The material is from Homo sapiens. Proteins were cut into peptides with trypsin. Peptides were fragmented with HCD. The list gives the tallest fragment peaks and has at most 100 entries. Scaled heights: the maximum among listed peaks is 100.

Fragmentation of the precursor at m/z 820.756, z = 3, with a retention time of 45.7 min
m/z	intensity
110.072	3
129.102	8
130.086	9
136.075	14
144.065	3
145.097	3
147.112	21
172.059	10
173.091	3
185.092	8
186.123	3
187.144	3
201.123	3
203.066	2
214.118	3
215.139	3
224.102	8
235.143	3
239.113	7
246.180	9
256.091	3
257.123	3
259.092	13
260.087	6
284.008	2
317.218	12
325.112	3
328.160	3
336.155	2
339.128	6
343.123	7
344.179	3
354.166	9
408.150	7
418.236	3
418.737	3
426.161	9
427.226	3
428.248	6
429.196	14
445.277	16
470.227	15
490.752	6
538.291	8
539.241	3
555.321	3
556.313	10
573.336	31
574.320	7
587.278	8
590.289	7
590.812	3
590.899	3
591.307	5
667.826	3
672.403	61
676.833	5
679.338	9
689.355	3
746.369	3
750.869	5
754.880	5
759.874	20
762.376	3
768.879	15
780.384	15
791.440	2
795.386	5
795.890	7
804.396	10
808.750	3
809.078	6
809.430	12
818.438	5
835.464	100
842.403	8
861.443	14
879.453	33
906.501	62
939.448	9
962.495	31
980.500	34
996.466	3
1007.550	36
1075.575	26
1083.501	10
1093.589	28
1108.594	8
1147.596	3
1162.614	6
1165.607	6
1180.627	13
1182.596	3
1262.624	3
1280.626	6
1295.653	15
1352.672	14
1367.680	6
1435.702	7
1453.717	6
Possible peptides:
- [Acetyl]-ESLGLHTVTLSDGTTAYVQQAVK (99%)
Mods: acetylation on the N-terminus
Formula: C107H174N28O38
Calculated mass: 2459.2544 Da
Share of listed intensity explained: 79%
Bonds covered: 20 of 22
Protein: Zinc finger protein 76 (ZNF76, P36508)
Protein positions: 2-24
Organism: Homo sapiens
Measured neutral mass: 2459.246 Da
Fragment matches:
imm(H) 110.072
y1-18 129.102
y1-17 130.086
imm(Y) 136.075
a1 144.065
TA-28 internal 145.097
y1 147.112
b1 172.059
TA internal 173.091
TL-28 internal 187.144
SL internal 201.123
SD internal 203.066
TL internal 215.139
HT internal 239.113
y2 246.180
QQ internal 257.123
b2 259.092
SDG internal 260.087
y3 317.218
QQA internal 328.160
TAY internal 336.155
a3 344.179
b3-18 354.166
y7(2+) 418.236
VQQA internal 427.226
y4-17 428.248
b4 429.196
y4 445.277
b9(2+) 490.752
b10-18(2+) 538.291
y5-17 556.313
y5 573.336
b11(2+) 590.812
b13-18(2+) 667.826
y6 672.403
b13(2+) 676.833
b6 679.338
b7-18 762.376
b15-18(2+) 768.879
b7 780.384
b16-18(2+) 804.396
y7-17 818.438
y7 835.464
b8-18 861.443
b8 879.453
y8 906.501
b9-18 962.495
b9 980.500
y9 1007.550
b10-18 1075.575
b10 1093.589
y10 1108.594
y11-18 1147.596
b11-18 1162.614
y11 1165.607
b11 1180.627
y12-18 1262.624
y12 1280.626
b12 1295.653
b13 1352.672
y13 1367.680
b14-18 1435.702
b14 1453.717